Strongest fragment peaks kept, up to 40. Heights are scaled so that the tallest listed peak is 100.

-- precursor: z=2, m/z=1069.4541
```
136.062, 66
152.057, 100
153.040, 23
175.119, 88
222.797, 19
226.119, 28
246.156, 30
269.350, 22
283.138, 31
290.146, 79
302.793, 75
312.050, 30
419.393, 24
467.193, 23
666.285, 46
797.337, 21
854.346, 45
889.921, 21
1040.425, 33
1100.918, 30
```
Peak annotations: y1 175.12 | internal PQ 226.12 | b4-H2O 283.14 | y2 290.15 | y5 666.29 | y7 854.35 | y8 1040.43
Sequence: GATASNGPQEGQWGMFNDDR 90%
Mods: none; Elemental formula: C88H128N28O33S; Monoisotopic mass: 2136.8919 Da; Explained intensity: 42%; Backbone bonds with an ion: 5 of 19; Observed mass: 2136.894 Da; Stretches of unproven order: G1-Q12, G14-M15, F16-D18

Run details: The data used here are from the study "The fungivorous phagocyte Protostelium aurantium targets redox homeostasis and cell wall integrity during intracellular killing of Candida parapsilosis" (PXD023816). Species in the dataset: Lodderomyces parapsilosis and Planoprotostelium fungivorum. Sample conditions: material: amoeba trophozoite cytoplasmic granules; medium: 2 mM phosphate buffer with Candida parapsilosis as food; extract: 2% acetic acid extract of membrane pellet, 10 kDa concentrated. The protease used was trypsin. MS used: Q Exactive HF.